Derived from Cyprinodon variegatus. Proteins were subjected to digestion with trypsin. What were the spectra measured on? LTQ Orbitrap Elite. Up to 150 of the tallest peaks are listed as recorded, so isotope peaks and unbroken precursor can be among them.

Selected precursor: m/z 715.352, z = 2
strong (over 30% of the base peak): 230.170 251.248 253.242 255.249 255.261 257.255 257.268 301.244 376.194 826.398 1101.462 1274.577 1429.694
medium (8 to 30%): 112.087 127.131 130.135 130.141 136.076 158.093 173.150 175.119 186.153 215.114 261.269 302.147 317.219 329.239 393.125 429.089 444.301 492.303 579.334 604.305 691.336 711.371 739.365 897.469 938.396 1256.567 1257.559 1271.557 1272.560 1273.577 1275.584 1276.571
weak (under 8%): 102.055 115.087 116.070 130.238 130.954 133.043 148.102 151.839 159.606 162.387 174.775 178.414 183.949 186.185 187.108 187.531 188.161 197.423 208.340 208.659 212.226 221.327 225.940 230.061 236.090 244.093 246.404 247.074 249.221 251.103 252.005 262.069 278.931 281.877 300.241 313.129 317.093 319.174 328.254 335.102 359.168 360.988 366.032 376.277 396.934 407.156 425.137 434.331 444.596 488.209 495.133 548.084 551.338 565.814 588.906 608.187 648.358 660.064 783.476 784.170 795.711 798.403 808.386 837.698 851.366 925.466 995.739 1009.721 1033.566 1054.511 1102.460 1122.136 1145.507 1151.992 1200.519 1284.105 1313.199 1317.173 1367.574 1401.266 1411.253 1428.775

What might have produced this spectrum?
(+229.16)-VYSC(+57.02)SVEGSGR
Assignment confidence: 99%

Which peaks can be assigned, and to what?
102.055 -> imm(E) | 112.087 -> imm(R-NH3) | 127.131 -> reporter ion | 130.135 -> reporter ion | 130.141 -> reporter ion | 133.043 -> imm(C(cam)) | 136.076 -> imm(Y) | 158.093 -> y1-NH3 | 175.119 -> y1 | 215.114 -> y2-NH3 | 230.170 -> cleaved tag | 301.244 -> a1 | 302.147 -> y3-NH3 | 317.093 -> SC(+57.02)S-H2O internal | 319.174 -> y3 | 329.239 -> b1 | 335.102 -> SC(+57.02)S internal | 359.168 -> y4-NH3 | 376.194 -> y4 | 488.209 -> y5-NH3 | 492.303 -> b2 | 551.338 -> a3 | 579.334 -> b3 | 604.305 -> y6 | 691.336 -> y7 | 711.371 -> a4 | 739.365 -> b4 | 798.403 -> a5 | 808.386 -> b5-H2O | 826.398 -> b5 | 851.366 -> y8 | 897.469 -> a6 | 925.466 -> b6 | 938.396 -> y9 | 1054.511 -> b7 | 1101.462 -> y10 | 1102.460 -> y10 M+1 | 1429.694 -> parent

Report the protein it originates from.
ATP-dependent (S)-NAD(P)H-hydrate dehydratase (A0A3Q2D6V7), residues 552 to 562 (shared; other genes: 1).

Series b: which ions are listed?
b1, b2, b3, b4, b5, b6 and b7.